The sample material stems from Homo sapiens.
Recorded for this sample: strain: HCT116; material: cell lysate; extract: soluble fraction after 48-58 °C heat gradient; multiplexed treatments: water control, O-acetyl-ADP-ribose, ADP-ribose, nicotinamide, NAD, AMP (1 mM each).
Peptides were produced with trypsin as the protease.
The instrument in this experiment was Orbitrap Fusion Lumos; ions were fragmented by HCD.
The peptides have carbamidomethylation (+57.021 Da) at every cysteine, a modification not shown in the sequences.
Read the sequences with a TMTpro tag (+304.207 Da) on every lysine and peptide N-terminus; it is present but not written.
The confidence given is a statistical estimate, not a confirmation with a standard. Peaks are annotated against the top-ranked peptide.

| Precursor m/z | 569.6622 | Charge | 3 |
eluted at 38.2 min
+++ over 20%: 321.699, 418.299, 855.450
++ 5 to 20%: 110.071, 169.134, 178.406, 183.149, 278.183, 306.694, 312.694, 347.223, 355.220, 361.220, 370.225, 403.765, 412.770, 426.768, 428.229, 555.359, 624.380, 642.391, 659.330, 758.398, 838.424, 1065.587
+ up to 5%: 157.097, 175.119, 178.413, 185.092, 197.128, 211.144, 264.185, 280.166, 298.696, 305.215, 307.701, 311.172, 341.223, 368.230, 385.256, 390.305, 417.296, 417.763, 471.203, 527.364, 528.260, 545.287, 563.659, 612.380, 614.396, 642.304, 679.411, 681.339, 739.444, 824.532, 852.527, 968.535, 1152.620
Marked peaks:
- 175.12: y1 +R
- 385.26: y3 +PI
- 545.29: y4 +C
- 659.33: y5 +N
- 758.40: y6 +V
- 855.45: y7 +P
- 428.23: y7^2+
- 968.54: y8 +I
- 1065.59: y9 +P
- 1152.62: y10 +S
- 418.30: b1 +L
- 555.36: b2 +H
- 278.18: b2^2+
- 642.39: b3 +S
- 321.70: b3^2+
- 739.44: b4 +P
- 370.23: b4^2+
- 852.53: b5 +I
- 426.77: b5^2+
- 368.23: y3-NH3
- 528.26: y4-NH3
- 642.30: y5-NH3
- 838.42: y7-NH3
- 624.38: b3-H2O
- 312.69: b3-H2O^2+
- 361.22: b4-H2O^2+
- 417.76: b5-H2O^2+
- 390.31: a1
- 527.36: a2
- 614.40: a3
- 824.53: a5
- 563.66: precursor-H2O^3+
- 157.10: int. SP-CO
- 169.13: int. PV-CO
- 183.15: int. PI-CO
- 185.09: int. SP
- 197.13: int. PV
- 211.14: int. PI
- 311.17: int. PVN
- 471.20: int. PVNC
- 681.34: int. PIPVNC
- 110.07: imm(H)
- 305.22: whole tag
Match: LHSPIPVNCPIR
Certainty: very strong, 99%
Could also be: none
Mods: only the fixed ones
Chemical formula: C70[13C]7H128N20[15N]2O19S
Mass error: +1.5 ppm
Source protein: Palmitoyl-protein thioesterase ABHD10, mitochondrial (ABHD10, Q9NUJ1)
Measured neutral mass: 1705.965 Da
Residues whose order the peaks leave open: P10-I11